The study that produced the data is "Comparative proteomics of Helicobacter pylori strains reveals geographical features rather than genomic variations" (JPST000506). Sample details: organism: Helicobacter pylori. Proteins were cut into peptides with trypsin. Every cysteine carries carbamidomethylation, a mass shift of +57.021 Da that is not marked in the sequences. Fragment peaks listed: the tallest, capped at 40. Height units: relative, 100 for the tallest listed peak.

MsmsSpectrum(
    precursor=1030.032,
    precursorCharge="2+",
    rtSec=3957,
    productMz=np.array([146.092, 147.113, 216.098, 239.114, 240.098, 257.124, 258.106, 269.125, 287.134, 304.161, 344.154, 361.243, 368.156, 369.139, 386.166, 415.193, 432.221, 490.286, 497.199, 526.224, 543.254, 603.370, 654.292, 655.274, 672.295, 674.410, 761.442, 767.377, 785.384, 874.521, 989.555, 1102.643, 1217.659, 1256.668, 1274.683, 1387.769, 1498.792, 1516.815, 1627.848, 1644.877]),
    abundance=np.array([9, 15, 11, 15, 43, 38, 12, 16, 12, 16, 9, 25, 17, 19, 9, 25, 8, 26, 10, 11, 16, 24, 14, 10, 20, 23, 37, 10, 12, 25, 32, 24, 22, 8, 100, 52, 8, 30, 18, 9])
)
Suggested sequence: ASQQQELGDLDLSALETLK, 0.99
Modified residues: none | Elemental formula: C87H147N23O34 | Cleavages seen: 15 of 18 | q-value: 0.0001 | Order taken from the database: A1-Q3, T17-L18
Explained peaks: y(12) at 1274.683, y(13) at 1387.769, internal-QE-H2O at 240.098, internal-QQ at 257.124, y(7) at 761.442, y(9) at 989.555, y(14) at 1516.815, y(4) at 490.286, y(3) at 361.243, b(4) at 415.193, y(8) at 874.521, y(10) at 1102.643, y(5) at 603.370, y(6) at 674.410, y(11) at 1217.659, b(6) at 672.295, y(15)-NH3 at 1627.848, internal-QQE-H2O at 368.156, b(5) at 543.254, b(3)-H2O at 269.125, y(1) at 147.113, b(6)-H2O at 654.292, b(7) at 785.384, b(3) at 287.134, internal-QE at 258.106, internal-SQ at 216.098, b(5)-NH3 at 526.224, b(6)-NH3 at 655.274, b(7)-H2O at 767.377, y(15) at 1644.877, internal-QQE at 386.166, internal-SQQ at 344.154, y(12)-H2O at 1256.668, y(14)-H2O at 1498.792